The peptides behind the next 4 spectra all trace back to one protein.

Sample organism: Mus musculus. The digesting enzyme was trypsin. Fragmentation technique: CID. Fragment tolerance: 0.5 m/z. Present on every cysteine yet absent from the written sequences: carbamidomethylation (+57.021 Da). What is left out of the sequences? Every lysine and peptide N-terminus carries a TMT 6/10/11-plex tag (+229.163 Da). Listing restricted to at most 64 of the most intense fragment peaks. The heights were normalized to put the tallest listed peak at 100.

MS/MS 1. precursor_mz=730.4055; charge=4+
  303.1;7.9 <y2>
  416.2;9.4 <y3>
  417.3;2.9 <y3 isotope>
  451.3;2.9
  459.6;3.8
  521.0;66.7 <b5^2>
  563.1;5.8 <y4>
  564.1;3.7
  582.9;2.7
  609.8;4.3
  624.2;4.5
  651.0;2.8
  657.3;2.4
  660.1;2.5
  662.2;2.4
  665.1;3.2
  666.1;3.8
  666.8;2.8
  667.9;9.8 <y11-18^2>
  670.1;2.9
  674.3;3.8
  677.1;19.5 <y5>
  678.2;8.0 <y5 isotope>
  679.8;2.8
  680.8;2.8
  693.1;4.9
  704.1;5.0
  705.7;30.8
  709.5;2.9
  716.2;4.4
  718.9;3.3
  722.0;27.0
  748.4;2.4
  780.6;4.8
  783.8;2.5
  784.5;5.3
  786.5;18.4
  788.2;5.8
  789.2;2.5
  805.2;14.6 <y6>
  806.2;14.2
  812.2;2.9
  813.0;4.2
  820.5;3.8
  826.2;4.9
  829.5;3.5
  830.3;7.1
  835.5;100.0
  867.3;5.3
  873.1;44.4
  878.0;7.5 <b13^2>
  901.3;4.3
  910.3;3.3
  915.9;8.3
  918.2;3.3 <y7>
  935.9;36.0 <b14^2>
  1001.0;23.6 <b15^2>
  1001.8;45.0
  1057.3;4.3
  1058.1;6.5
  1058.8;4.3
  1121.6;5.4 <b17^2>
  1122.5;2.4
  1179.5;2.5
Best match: NLILKPGGSLDGMDMLQNFLQR, probability 99%

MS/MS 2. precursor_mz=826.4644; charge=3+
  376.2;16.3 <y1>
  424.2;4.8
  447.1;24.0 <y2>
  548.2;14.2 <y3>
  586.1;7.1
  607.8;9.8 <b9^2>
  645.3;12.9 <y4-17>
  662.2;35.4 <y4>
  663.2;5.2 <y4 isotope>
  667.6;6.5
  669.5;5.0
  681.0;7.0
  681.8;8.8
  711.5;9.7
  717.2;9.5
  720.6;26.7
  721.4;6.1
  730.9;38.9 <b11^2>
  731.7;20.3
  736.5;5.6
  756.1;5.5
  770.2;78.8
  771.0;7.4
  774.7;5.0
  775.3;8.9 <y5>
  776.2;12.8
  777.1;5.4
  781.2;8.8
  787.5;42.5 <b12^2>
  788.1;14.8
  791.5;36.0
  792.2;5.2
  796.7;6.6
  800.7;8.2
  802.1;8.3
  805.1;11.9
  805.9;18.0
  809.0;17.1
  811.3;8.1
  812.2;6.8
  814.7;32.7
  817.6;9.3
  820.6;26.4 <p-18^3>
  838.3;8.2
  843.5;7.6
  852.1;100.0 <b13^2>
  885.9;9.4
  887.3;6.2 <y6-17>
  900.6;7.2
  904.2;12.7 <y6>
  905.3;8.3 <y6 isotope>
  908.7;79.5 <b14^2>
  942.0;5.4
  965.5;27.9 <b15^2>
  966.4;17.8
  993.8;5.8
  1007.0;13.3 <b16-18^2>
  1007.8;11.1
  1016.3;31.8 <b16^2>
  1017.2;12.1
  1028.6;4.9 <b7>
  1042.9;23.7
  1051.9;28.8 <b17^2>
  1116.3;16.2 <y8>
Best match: LLGYNTHADFVLELNTAK, probability 99%

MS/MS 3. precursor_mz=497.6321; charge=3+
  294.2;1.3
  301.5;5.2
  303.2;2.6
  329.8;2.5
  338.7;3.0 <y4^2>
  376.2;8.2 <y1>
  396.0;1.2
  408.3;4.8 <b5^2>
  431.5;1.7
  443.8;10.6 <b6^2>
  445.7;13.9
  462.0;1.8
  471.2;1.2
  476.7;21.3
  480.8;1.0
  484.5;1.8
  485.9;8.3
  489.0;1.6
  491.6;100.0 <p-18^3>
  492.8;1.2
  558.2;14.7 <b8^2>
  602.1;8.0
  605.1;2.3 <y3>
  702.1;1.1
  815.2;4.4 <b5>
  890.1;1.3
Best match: TEELIAQTK, probability 98%

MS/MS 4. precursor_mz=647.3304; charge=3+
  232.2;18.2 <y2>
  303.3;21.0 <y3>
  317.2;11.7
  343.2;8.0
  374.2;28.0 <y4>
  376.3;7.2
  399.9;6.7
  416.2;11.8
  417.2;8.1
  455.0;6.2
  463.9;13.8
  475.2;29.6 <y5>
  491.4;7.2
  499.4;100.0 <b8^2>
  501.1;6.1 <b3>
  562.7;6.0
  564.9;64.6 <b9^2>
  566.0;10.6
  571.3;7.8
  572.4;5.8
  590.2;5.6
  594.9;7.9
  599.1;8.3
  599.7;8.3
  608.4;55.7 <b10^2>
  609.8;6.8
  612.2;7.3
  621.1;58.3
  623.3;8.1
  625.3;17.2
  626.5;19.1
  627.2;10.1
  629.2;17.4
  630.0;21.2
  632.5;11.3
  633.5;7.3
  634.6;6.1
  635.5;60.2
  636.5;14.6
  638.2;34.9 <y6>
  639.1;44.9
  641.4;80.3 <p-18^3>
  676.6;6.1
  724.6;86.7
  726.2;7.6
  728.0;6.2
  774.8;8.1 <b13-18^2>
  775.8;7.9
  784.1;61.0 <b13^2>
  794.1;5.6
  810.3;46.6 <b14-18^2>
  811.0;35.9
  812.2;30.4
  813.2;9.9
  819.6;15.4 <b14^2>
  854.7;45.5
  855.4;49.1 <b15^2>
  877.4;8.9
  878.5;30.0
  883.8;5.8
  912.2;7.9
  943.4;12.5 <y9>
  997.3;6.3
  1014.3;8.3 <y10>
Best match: EAASPLQAMSSYTAAGR, probability 99%

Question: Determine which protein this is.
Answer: Neurolysin, mitochondrial (Nln, Q91YP2).

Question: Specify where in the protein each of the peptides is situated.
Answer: EAASPLQAMSSYTAAGR (29-45), TEELIAQTK (61-69), LLGYNTHADFVLELNTAK (293-310), NLILKPGGSLDGMDMLQNFLQR (667-688).

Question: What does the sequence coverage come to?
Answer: Covered: 66 of 704 residues = 9%.